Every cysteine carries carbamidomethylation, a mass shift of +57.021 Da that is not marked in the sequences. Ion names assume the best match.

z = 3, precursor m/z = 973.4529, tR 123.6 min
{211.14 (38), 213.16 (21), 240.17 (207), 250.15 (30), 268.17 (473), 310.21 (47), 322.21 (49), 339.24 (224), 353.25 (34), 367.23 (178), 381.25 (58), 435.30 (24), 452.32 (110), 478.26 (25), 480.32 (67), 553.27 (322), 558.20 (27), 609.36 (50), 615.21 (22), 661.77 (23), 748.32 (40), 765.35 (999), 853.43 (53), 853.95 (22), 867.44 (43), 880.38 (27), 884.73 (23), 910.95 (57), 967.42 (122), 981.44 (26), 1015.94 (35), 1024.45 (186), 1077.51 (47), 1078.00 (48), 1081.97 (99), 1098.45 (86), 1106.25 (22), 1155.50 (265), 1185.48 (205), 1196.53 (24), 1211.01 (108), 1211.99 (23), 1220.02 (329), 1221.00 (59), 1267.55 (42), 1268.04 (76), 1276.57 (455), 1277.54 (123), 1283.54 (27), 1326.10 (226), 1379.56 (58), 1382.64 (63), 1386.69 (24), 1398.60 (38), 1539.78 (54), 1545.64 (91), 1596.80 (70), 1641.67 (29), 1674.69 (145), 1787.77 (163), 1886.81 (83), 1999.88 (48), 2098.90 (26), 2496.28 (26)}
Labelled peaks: 553.27: y4, 765.35: y6, 880.38: y7, 967.42: y8, 1098.45: y9, 1185.48: y10, 661.77: y11++, 1379.56: y12, 1641.67: y14, 1024.45: y17++, 1081.97: y18++, 1155.50: y19++, 1220.02: y20++, 1276.57: y21++, 1326.10: y22++, 1382.64: y23++, 268.17: b3, 367.23: b4, 480.32: b5, 609.36: b6, 1539.78: b13, 1596.80: b14, 867.44: b15++, 910.95: b16++, 1077.51: b19++, 748.32: y6-NH3, 1015.94: y17-NH3++, 1211.01: y20-H2O++, 1267.55: y21-H2O++, 1268.04: y21-NH3++, 250.15: b3-H2O, 853.43: b8-H2O, 240.17: a3, 339.24: a4, 452.32: a5, 211.14: int PI, 213.16: int IV, 310.21: int PIV
Plausible peptides:
1. GPIVLEFDSYRYVGHSMSDPDSQYR | firm
Molecular formula: C129H188N34O42S; Calculated mass: 2917.3341 Da; Precursor mass error: +0.9 ppm; Matched intensity: 81%; Precursor neutral mass: 2917.337 Da; Residues whose order the peaks leave open: G1-P2, S9-R11, Y12-V13, P20-D21, S22-R25

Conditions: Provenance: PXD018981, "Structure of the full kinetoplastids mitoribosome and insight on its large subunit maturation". Organisms in this study: Leishmania tarentolae and Trypanosoma cruzi cruzi. Digestion protease: trypsin. MS instrument: Q Exactive.